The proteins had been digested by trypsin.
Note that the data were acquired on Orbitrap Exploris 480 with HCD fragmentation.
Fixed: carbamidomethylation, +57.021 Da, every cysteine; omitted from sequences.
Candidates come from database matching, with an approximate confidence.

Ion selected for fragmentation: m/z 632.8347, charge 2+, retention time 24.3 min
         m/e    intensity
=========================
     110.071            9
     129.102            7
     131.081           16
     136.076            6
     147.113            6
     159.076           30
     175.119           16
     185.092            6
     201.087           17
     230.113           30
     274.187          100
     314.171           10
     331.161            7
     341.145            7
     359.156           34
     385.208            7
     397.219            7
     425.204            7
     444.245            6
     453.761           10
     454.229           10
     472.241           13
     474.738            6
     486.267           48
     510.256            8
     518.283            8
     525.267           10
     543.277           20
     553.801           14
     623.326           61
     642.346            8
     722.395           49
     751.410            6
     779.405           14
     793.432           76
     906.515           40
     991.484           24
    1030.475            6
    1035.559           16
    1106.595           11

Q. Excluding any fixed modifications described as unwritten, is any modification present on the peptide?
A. Nope.

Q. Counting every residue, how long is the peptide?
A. Length: 12 residues.

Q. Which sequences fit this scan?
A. SAAELAVHPDVR (confidence 99%)

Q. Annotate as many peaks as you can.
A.
m/z 110.071: imm(H)
m/z 131.081: a2
m/z 159.076: b2
m/z 175.119: y1
m/z 201.087: int. AE
m/z 230.113: b3
m/z 274.187: y2
m/z 314.171: int. AEL
m/z 331.161: a4
m/z 341.145: b4-H2O
m/z 359.156: b4
m/z 385.208: int. AAEL
m/z 397.219: y7(2+)
m/z 444.245: a5
m/z 453.761: y8(2+)
m/z 454.229: b5-H2O
m/z 472.241: b5
m/z 486.267: y4
m/z 518.283: y9(2+)
m/z 525.267: b6-H2O
m/z 543.277: b6
m/z 553.801: y10(2+)
m/z 623.326: y5
m/z 642.346: b7
m/z 722.395: y6
m/z 751.410: a8
m/z 779.405: b8
m/z 793.432: y7
m/z 906.515: y8
m/z 991.484: b10
m/z 1035.559: y9
m/z 1106.595: y10